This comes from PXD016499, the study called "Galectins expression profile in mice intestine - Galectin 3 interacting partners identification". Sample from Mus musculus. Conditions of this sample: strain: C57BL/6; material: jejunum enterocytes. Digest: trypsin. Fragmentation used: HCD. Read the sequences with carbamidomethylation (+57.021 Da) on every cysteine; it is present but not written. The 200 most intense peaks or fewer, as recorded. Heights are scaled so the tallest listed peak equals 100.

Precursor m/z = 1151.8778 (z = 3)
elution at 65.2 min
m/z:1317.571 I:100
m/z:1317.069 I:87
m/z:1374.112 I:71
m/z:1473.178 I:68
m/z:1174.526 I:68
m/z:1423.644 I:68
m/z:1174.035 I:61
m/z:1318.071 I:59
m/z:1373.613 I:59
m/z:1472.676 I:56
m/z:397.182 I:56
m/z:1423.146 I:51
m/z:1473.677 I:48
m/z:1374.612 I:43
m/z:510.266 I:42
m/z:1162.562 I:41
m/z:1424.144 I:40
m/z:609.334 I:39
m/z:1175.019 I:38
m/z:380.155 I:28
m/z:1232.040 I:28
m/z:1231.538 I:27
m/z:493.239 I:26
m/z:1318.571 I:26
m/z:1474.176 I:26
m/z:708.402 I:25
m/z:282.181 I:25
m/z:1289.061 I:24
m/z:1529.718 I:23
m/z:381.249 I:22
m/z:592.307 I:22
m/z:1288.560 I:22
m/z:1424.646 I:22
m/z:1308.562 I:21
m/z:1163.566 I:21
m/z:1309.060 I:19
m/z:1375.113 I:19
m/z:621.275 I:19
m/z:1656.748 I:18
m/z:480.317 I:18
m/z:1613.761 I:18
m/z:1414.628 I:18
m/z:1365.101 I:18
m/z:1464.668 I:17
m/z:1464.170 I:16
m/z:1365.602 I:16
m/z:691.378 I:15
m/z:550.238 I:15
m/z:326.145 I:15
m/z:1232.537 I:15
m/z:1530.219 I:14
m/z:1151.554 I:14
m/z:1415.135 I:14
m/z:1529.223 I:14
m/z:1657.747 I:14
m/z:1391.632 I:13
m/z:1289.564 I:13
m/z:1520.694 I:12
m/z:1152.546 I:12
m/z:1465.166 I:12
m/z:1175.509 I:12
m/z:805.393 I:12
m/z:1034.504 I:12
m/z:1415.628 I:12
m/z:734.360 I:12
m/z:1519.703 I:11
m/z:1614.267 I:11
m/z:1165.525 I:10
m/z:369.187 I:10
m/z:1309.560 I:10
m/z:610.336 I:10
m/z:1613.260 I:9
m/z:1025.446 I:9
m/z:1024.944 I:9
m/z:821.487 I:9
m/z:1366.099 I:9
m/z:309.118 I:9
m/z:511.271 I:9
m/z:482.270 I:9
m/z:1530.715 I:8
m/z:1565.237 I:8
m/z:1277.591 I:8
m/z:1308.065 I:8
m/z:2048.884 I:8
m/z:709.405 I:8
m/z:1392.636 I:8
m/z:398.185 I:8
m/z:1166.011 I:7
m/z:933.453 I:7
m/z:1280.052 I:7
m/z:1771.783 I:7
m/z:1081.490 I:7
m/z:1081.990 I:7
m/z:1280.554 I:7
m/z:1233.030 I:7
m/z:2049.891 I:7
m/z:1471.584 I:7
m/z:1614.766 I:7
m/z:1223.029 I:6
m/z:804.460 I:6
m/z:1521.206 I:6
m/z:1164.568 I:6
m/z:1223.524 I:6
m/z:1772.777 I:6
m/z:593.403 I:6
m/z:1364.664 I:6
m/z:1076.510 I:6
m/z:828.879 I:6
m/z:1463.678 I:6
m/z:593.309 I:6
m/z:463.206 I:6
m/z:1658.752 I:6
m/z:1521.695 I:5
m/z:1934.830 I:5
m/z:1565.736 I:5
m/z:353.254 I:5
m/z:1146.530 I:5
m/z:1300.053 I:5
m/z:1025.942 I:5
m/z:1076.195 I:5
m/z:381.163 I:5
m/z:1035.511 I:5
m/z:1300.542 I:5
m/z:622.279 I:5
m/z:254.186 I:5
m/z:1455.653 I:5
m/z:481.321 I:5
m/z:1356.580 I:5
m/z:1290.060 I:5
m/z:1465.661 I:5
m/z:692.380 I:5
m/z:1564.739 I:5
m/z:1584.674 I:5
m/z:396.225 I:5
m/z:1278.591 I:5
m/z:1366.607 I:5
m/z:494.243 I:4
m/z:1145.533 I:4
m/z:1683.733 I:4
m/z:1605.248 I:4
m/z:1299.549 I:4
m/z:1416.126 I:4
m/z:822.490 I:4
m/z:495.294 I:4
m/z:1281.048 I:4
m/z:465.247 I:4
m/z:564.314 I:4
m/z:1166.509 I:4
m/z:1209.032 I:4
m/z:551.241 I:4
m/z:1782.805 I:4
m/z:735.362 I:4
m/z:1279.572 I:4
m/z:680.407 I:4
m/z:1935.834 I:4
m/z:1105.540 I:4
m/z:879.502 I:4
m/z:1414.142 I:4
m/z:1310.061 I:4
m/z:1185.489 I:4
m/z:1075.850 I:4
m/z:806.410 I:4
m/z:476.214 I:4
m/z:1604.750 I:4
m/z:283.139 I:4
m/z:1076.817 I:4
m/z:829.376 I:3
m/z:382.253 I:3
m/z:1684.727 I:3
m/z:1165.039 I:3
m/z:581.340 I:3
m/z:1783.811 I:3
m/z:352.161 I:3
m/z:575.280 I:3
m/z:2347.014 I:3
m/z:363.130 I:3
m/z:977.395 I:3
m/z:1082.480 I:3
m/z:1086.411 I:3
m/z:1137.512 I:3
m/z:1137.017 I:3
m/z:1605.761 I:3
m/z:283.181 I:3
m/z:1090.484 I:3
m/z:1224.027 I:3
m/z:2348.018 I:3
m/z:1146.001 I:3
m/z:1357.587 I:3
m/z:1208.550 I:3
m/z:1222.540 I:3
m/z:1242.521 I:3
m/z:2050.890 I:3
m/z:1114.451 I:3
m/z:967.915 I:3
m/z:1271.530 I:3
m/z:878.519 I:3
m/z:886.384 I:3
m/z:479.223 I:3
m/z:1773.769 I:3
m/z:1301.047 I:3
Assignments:
463.21 → y3
550.24 → y4
621.28 → y5
734.36 → y6
805.39 → y7
933.45 → y8
1034.50 → y9
1105.54 → y10
1162.56 → y11
1277.59 → y12
1391.63 → y13
1656.75 → y15
828.88 → y15^2
1771.78 → y16
886.38 → y16^2
1934.83 → y17
967.92 → y17^2
2048.88 → y18
1024.94 → y18^2
1081.49 → y19^2
1174.04 → y21^2
1231.54 → y22^2
1288.56 → y23^2
1317.07 → y24^2
1373.61 → y25^2
1423.15 → y26^2
1472.68 → y27^2
1529.22 → y28^2
1564.74 → y29^2
1613.26 → y30^2
1075.85 → y30^3
326.15 → b3
397.18 → b4
510.27 → b5
609.33 → b6
708.40 → b7
821.49 → b8
1146.53 → b21^2
1222.54 → y22-H2O^2
1223.03 → y22-NH3^2
1280.05 → y23-NH3^2
1308.07 → y24-H2O^2
1308.56 → y24-NH3^2
1365.10 → y25-NH3^2
1414.14 → y26-H2O^2
1414.63 → y26-NH3^2
1463.68 → y27-H2O^2
1464.17 → y27-NH3^2
1604.75 → y30-NH3^2
309.12 → b3-NH3
380.16 → b4-NH3
493.24 → b5-NH3
592.31 → b6-NH3
691.38 → b7-NH3
804.46 → b8-NH3
369.19 → a4
482.27 → a5
581.34 → a6
680.41 → a7
282.18 → int(PAI)
283.14 → int(NPA)
381.25 → int(PAIV)
396.23 → int(NPAI)
480.32 → int(PAIVV)
593.40 → int(PAIVVI)
283.18 → int(PAI) isotope
382.25 → int(PAIV) isotope
398.19 → b4 isotope
481.32 → int(PAIVV) isotope
494.24 → b5-NH3 isotope
511.27 → b5 isotope
551.24 → y4 isotope
593.31 → b6-NH3 isotope
610.34 → b6 isotope
622.28 → y5 isotope
692.38 → b7-NH3 isotope
709.41 → b7 isotope
735.36 → y6 isotope
822.49 → b8 isotope
829.38 → y15^2 isotope
1025.45 → y18^2 isotope
1025.94 → y18^2 2nd isotope
1035.51 → y9 isotope
1081.99 → y19^2 isotope
1163.57 → y11 isotope
1164.57 → y11 2nd isotope
1223.52 → y22-NH3^2 isotope
1224.03 → y22-NH3^2 2nd isotope
1232.04 → y22^2 isotope
1232.54 → y22^2 2nd isotope
1233.03 → y22^2 3rd isotope
1278.59 → y12 isotope
1280.55 → y23-NH3^2 isotope
1281.05 → y23-NH3^2 2nd isotope
1289.06 → y23^2 isotope
1289.56 → y23^2 2nd isotope
1290.06 → y23^2 3rd isotope
1309.06 → y24-NH3^2 isotope
1309.56 → y24-NH3^2 2nd isotope
1310.06 → y24-NH3^2 3rd isotope
1317.57 → y24^2 isotope
1318.07 → y24^2 2nd isotope
1318.57 → y24^2 3rd isotope
1365.60 → y25-NH3^2 isotope
1366.10 → y25-NH3^2 2nd isotope
1366.61 → y25-NH3^2 3rd isotope
1374.11 → y25^2 isotope
1374.61 → y25^2 2nd isotope
1375.11 → y25^2 3rd isotope
1392.64 → y13 isotope
1415.14 → y26-NH3^2 isotope
1415.63 → y26-NH3^2 2nd isotope
1416.13 → y26-NH3^2 3rd isotope
1423.64 → y26^2 isotope
1424.14 → y26^2 2nd isotope
1424.65 → y26^2 3rd isotope
1464.67 → y27-NH3^2 isotope
1465.17 → y27-NH3^2 2nd isotope
1465.66 → y27-NH3^2 3rd isotope
1473.18 → y27^2 isotope
1473.68 → y27^2 2nd isotope
1474.18 → y27^2 3rd isotope
1529.72 → y28^2 isotope
1530.22 → y28^2 2nd isotope
1530.72 → y28^2 3rd isotope
1565.24 → y29^2 isotope
1565.74 → y29^2 2nd isotope
1605.25 → y30-NH3^2 isotope
1605.76 → y30-NH3^2 2nd isotope
1613.76 → y30^2 isotope
1614.27 → y30^2 2nd isotope
1614.77 → y30^2 3rd isotope
1657.75 → y15 isotope
1658.75 → y15 2nd isotope
1772.78 → y16 isotope
1773.77 → y16 2nd isotope
1935.83 → y17 isotope
2049.89 → y18 isotope
2050.89 → y18 2nd isotope
Best candidate: NNPAIVVIGNN[Deamidated]GQINYDHQNDGATQALASCQR
Confidence in the match: 95%
Modified residues: deamidation on N11 | Elemental formula: C142H225N47O52S | Calculated mass: 3452.6127 Da | Error: -0.3 ppm | Backbone bonds with an ion: 26 of 31 | Taxon: Mus musculus | Measured neutral mass: 3452.612 Da